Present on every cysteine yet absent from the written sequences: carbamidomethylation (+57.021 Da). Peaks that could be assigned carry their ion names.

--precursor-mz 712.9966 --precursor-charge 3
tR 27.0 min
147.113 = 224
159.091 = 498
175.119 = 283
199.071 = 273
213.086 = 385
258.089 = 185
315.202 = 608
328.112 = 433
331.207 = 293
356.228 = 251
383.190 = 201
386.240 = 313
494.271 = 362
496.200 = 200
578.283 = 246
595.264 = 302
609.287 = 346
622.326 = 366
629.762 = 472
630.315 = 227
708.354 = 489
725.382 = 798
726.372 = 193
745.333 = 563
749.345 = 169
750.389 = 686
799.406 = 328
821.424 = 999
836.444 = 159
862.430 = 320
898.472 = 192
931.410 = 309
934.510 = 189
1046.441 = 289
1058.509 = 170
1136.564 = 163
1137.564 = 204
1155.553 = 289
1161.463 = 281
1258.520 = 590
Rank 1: none found

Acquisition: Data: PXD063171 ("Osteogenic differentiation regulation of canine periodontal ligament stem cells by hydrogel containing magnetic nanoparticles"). The sample was sourced from Canis lupus lupus. Proteolysis was carried out with trypsin. Acquired on Q Exactive.